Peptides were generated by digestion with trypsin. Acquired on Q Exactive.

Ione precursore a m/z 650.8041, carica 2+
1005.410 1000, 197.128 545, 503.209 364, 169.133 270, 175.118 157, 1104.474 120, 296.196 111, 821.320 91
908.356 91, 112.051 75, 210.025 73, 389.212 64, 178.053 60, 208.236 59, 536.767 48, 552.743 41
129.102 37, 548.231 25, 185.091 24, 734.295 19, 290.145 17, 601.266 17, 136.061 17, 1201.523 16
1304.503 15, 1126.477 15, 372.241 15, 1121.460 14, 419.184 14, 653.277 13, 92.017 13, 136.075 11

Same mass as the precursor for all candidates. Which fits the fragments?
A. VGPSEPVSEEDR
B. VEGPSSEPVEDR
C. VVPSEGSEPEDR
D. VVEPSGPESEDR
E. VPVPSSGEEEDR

Answer: E
Matched ions (b and y): 7 for A, 6 for B, 9 for C, 6 for D and 16 for E.

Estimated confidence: confident, 99%
Peak annotations:
175.118 y(1)
290.145 y(2)
419.184 y(3)
548.231 y(4)
734.295 y(6)
821.320 y(7)
908.356 y(8)
1005.410 y(9)
503.209 y(9)²⁺
1104.474 y(10)
552.743 y(10)²⁺
1201.523 y(11)
601.266 y(11)²⁺
197.128 b(2)
296.196 b(3)
1126.477 b(11)
169.133 a(2)
185.091 PS internal